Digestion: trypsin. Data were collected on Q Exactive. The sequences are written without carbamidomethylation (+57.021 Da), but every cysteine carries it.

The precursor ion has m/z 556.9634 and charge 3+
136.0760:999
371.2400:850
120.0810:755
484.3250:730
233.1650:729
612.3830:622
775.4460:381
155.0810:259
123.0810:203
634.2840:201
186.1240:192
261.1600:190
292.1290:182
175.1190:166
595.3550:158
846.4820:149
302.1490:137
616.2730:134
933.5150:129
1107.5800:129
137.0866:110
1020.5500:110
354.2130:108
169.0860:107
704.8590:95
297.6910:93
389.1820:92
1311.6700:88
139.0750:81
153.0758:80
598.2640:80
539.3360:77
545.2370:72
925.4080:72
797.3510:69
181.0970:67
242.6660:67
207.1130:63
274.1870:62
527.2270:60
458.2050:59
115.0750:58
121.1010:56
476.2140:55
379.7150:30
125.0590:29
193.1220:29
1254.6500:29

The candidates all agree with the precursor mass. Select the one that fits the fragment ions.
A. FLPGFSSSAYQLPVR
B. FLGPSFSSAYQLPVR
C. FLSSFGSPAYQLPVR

Answer: A
Matches among the b and y ions: 16 for A, 14 for B and 11 for C.

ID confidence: high
Assigned peaks:
120.0810  imm F
136.0760  imm Y
155.0810  int(PG)
175.1190  y1
186.1240  y3^2
233.1650  a2
242.6660  y4^2
261.1600  b2
274.1870  y2
292.1290  int(YQ)
302.1490  int(PGF)
354.2130  y3-17
371.2400  y3
379.7150  y6-17^2
389.1820  int(PGFS)
476.2140  int(PGFSS)
484.3250  y4
595.3550  y5-17
612.3830  y5
704.8590  y13^2
775.4460  y6
846.4820  y7
933.5150  y8
1020.5500  y9
1107.5800  y10
1254.6500  y11
1311.6700  y12